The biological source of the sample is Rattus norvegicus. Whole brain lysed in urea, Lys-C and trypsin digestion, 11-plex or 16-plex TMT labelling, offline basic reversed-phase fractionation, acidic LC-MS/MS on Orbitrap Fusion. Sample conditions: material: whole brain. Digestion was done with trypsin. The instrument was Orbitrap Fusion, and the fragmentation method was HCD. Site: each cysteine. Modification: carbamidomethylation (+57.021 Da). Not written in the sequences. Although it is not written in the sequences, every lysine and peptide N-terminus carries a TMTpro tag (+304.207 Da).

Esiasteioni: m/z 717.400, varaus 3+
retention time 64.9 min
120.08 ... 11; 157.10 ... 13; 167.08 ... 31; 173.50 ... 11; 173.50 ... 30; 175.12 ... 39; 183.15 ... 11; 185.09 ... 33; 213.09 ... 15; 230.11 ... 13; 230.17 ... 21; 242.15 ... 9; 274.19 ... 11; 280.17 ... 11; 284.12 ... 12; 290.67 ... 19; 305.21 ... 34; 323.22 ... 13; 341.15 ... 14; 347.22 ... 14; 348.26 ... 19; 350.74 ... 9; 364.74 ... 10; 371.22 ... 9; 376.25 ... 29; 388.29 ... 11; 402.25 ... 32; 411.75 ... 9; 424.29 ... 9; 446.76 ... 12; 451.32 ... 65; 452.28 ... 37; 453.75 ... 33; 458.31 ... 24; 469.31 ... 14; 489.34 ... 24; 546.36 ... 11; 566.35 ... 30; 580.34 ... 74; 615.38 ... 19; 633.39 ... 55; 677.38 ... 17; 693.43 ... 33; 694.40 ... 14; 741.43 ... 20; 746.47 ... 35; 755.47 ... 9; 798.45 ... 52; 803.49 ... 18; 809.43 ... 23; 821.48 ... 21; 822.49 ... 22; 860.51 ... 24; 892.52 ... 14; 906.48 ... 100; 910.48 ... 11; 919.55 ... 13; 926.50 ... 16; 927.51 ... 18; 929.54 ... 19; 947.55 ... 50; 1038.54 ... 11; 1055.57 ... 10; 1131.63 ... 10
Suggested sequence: ALGSLGGSPSLPDQDK
Match probability: 0.99
Other contenders: n/a
Calculated monoisotopic mass: 2149.1876 Da
Backbone bonds with an ion: 14 of 15
Source protein: A-kinase anchor protein 12 (Akap12, Q5QD51)
Protein positions: 1345-1360
Precursor neutral mass: 2149.178 Da
Interpreted peaks: 451.32 (y1), 566.35 (y2), 694.40 (y3), 809.43 (y4), 906.48 (y5), 453.75 (y5++), 376.25 (b1), 489.34 (b2), 546.36 (b3), 633.39 (b4), 746.47 (b5), 803.49 (b6), 860.51 (b7), 947.55 (b8), 1131.63 (b10), 677.38 (y3-NH3), 615.38 (b4-H2O), 929.54 (b8-H2O), 348.26 (a1), 919.55 (a8), 157.10 (int. SP-CO), 167.08 (int. SP-H2O), 185.09 (int. SP), 213.09 (int. PD), 341.15 (int. PDQ), 305.21 (cleaved tag)
Further peaks fit a co-eluting peptide: FQLQATTQQGPGEAIVR (3+, m/z 716.73): 175.12 (y1), 274.19 (y2), 458.31 (y4), 580.34 (b2), 693.43 (b3), 741.43 (y7), 798.45 (y8), 821.48 (b4), 892.52 (b5), 926.50 (y9)